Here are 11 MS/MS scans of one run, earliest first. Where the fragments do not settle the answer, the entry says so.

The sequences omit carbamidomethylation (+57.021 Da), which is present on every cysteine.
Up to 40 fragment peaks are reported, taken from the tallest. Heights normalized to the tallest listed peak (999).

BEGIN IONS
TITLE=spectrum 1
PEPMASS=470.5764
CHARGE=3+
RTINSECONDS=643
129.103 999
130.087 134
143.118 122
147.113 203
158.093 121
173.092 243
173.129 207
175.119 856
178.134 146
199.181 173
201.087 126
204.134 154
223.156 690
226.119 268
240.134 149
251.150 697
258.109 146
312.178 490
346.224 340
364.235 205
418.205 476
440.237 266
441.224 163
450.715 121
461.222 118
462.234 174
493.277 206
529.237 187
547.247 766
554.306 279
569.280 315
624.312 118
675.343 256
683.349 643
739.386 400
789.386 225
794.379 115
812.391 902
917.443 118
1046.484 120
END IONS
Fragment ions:
mz,ion
175.119,y1
418.205,y3
547.247,y4
675.343,y5
789.386,y6
917.443,y7
1046.484,y8
251.150,b2
364.235,b3
493.277,b4
158.093,y1-NH3
529.237,y4-H2O
450.715,y7-NH3²⁺
346.224,b3-H2O
223.156,a2
First choice: HLLEQNKENER
Confidence: confident
Modified residues: none | Elemental formula: C58H96N20O21 | Stretches of unproven order: H1-L2, N9-E10
Looks chimeric with: AEGLEGHAR [z=2] - b2 201.087, b3 258.109, y4 440.237, y5 569.280, y7 739.386

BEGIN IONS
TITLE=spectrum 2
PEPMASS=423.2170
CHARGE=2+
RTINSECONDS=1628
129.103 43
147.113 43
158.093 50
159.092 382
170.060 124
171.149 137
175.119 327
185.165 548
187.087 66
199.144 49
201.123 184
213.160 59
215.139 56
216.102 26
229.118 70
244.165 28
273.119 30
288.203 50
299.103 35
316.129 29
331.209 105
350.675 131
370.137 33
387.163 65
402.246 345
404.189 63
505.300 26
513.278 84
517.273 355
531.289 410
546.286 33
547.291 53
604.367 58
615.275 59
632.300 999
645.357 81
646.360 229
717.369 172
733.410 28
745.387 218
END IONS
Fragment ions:
mz,ion
175.119,y1
331.209,y3
402.246,y4
531.289,y5
717.369,y6
158.093,y1-NH3
513.278,y5-H2O
350.675,y6-NH3²⁺
159.092,imm(W)
First choice: GAWEAGVR
Confidence: confident
Modified residues: none | Elemental formula: C37H56N12O11 | Stretches of unproven order: G1-A2, G6-V7
Looks chimeric with: VIDLNDR [z=2] - b2 213.160, y3 404.189, y4 517.273, y5 632.300, y6 745.387

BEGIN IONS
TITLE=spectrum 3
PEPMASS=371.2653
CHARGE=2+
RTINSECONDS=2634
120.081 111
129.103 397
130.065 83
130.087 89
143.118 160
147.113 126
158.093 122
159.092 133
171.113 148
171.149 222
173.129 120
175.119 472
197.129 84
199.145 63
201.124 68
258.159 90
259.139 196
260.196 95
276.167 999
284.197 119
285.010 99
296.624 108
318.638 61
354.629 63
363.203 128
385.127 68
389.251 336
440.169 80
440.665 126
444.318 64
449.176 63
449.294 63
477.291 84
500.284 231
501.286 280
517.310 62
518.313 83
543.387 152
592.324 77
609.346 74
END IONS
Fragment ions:
mz,ion
147.113,y1
260.196,y2
444.318,y4
543.387,y5
199.145,b2
129.103,y1-H2O
130.087,y1-NH3
171.149,a2
First choice: VVVALLK
Confidence: fairly confident
Modified residues: none | Elemental formula: C36H68N8O8 | Stretches of unproven order: A4-L5

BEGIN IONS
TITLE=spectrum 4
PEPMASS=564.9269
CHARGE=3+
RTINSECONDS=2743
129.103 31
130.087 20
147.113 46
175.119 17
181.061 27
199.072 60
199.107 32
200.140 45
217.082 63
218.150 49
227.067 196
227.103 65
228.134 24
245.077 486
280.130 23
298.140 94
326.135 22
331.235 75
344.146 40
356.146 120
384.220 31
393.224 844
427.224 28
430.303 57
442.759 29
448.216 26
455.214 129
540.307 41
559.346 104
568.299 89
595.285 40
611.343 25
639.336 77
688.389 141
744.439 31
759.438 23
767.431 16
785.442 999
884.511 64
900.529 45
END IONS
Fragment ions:
mz,ion
175.119,y1
448.216,y4
595.285,y5
298.140,y5²⁺
First choice: VHSECLTGDVFGSER
Confidence: tentative
Looks chimeric with: EDVPEEVLAK [z=2] - y1 147.113, y2 218.150, b2 245.077, y3 331.235, b3 344.146, y4 430.303, y5 559.346, y6 688.389, y7 785.442, y8 884.511

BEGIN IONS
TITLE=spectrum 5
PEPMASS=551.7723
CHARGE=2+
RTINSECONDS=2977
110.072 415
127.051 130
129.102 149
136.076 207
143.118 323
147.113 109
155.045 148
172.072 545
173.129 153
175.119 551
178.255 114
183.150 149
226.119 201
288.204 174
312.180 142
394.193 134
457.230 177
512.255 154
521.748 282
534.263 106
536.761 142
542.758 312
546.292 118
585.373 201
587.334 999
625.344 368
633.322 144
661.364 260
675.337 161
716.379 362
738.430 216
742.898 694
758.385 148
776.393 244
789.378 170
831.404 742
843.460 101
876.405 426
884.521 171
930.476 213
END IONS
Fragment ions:
mz,ion
175.119,y1
546.292,y4
675.337,y5
789.378,y6
876.405,y7
542.758,precursor-H2O²⁺
First choice: (ac)-ALSNEEIER
Confidence: confident
Modified residues: acetylation on the N-terminus | Elemental formula: C45H75N13O19 | Stretches of unproven order: A1-L2, E6-E8

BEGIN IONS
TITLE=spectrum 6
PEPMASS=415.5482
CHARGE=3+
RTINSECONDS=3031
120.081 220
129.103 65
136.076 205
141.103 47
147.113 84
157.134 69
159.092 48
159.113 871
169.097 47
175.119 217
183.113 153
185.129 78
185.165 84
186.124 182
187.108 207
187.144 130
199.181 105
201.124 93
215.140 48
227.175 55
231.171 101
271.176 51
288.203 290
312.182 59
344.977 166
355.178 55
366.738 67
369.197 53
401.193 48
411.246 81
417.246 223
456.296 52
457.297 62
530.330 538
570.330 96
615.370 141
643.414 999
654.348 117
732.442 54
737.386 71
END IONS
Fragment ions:
mz,ion
175.119,y1
120.081,imm(F)
136.076,imm(Y)
First choice: FYYAAFHAVR
Confidence: tentative
Other possibilities: EVTLM(ox)GWVHR isolated at M+1 (doubtful)
Different peptides fit this precursor.

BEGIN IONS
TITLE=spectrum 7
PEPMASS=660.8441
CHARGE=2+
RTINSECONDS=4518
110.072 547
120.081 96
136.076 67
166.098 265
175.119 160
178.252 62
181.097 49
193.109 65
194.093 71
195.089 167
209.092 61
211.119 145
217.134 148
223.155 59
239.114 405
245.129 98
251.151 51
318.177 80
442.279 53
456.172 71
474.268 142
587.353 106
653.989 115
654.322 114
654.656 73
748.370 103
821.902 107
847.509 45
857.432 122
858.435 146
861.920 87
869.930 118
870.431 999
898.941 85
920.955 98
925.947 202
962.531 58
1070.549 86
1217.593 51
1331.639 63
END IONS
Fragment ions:
mz,ion
318.177,y4
474.268,y6
587.353,y7
847.509,y9
962.531,y10
456.172,b5-H2O
120.081,imm(F)
First choice: ETGADFLIGVGGGK
Confidence: fairly confident
Modified residues: none | Elemental formula: C58H93N15O20 | Stretches of unproven order: E1-A4, F6-L7, G9-V10, G11-K14

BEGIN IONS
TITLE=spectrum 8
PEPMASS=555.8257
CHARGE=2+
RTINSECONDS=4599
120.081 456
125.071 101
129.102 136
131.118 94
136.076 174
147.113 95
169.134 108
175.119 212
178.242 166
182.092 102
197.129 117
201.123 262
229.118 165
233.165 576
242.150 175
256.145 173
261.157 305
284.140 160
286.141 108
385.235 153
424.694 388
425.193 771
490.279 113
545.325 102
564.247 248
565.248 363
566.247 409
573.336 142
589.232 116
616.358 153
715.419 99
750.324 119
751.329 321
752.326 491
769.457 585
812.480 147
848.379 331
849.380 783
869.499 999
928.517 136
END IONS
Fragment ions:
mz,ion
175.119,y1
545.325,y4
616.358,y5
715.419,y6
812.480,y7
869.499,y8
242.150,b2
First choice: IQGPVAAWLR
Confidence: confident
Modified residues: none | Elemental formula: C52H83N15O12 | Stretches of unproven order: I1-Q2, A7-L9

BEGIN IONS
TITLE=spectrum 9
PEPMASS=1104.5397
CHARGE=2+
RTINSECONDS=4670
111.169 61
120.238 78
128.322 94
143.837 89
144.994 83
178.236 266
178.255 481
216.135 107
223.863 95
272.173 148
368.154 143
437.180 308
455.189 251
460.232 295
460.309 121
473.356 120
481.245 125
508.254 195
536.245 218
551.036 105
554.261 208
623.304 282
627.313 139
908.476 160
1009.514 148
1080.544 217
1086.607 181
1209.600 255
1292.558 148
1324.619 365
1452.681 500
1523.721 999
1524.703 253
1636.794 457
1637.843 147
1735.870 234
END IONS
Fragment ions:
mz,ion
272.173,y2
460.232,y4
623.304,y5
908.476,y8
1009.514,y9
1080.544,y10
1209.600,y11
1324.619,y12
1452.681,y13
1523.721,y14
1636.794,y15
1735.870,y16
455.189,b5-H2O
554.261,b6-H2O
First choice: EQGGTVIAQDEATSVVYGMPR
Confidence: confident
Modified residues: none | Elemental formula: C93H150N26O34S | Stretches of unproven order: E1-T5, S14-V16, G18-M19, P20-R21

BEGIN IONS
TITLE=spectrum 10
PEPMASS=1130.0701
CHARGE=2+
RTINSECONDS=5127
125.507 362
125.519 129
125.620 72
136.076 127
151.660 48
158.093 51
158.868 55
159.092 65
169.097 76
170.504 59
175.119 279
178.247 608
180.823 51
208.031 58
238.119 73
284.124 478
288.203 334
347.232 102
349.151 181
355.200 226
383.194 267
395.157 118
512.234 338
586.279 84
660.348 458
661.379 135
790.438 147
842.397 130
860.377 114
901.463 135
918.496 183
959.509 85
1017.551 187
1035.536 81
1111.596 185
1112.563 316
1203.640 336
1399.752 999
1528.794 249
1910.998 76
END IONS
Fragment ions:
mz,ion
347.232,y3
661.379,y6
790.438,y7
918.496,y8
1017.551,y9
1203.640,y10
1399.752,y12
1528.794,y13
1910.998,y17
349.151,b3
860.377,b8
901.463,y8-NH3
284.124,int. PAD
383.194,int. PADV
512.234,int. PADVE
136.076,imm(Y)
159.092,imm(W)
First choice: YGQPADVEPVWVQENSLTVK
Confidence: fairly confident
Modified residues: none | Elemental formula: C102H155N25O33 | Stretches of unproven order: Y1-Q3, P4-V7, P9-V10, N15-L17, T18-K20

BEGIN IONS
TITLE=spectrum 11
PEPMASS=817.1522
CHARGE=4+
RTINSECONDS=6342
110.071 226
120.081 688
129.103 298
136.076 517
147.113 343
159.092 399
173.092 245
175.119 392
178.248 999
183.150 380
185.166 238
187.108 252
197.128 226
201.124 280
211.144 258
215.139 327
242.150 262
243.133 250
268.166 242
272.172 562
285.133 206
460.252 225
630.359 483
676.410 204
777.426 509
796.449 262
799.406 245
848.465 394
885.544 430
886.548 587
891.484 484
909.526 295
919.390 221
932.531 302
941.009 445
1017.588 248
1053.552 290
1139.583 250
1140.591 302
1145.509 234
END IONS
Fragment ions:
mz,ion
175.119,y1
796.449,y7
909.526,y8
891.484,y16²⁺
941.009,y17²⁺
268.166,int. GLP
110.071,imm(H)
136.076,imm(Y)
159.092,imm(W)
First choice: AWQEGLPGWDNMVSSLGYDHLIINAVSHR
Confidence: tentative

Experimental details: The sample was obtained from Moorella thermoacetica ATCC 39073. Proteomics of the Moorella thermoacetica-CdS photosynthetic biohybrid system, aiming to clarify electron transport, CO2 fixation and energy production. The sample: strain: ATCC 39073. The peptides result from digestion with trypsin. Instrument = Orbitrap Fusion Lumos; fragmentation = HCD.